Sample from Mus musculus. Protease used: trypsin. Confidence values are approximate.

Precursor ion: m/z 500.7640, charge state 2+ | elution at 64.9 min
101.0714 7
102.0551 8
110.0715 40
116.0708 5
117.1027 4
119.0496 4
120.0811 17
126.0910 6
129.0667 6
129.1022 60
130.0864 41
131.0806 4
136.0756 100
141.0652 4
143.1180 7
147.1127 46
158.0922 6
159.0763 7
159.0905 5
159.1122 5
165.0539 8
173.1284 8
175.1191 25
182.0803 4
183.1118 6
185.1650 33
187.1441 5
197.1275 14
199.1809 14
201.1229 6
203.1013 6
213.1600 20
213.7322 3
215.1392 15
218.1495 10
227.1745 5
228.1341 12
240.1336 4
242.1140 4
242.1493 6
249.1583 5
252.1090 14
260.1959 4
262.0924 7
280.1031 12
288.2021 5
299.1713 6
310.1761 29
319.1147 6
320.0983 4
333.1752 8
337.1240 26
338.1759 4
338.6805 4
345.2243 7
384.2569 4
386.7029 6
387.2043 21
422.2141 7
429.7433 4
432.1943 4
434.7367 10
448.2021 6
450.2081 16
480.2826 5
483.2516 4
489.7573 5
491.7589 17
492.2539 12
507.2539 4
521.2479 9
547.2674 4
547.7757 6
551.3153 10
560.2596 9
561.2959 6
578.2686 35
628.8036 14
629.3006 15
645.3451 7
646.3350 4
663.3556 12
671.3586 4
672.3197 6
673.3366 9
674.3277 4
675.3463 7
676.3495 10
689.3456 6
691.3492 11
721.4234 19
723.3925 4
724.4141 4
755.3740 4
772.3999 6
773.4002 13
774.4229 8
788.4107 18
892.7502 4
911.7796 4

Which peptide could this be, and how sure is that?
  [+27.9949]-NHGIAGLYK (90%)

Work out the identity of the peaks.
136.0756 (imm. Y), 129.1022 (y1-H2O), 147.1127 (y1), 130.0864 (y1-NH3), 110.0715 (imm. H), 578.2686 (b6), 310.1761 (y2), 337.1240 (b3), 721.4234 (y7), 491.7589 (p-H2O 2+), 450.2081 (b4), 252.1090 (a2), 280.1031 (b2), 663.3556 (a7), 492.2539 (p-NH3 2+), 691.3492 (b7), 551.3153 (y5), 521.2479 (b5), 560.2596 (b6-H2O), 673.3366 (b7-H2O), 422.2141 (a4), 101.0714 (internal-AG-CO), 262.0924 (b2-H2O), 129.0667 (internal-AG), 319.1147 (b3-H2O), 242.1493 (internal-GIA), 299.1713 (internal-GIAG), 480.2826 (y4), 432.1943 (b4-H2O), 674.3277 (b7-NH3), 320.0983 (b3-NH3), 429.7433 (y8 2+)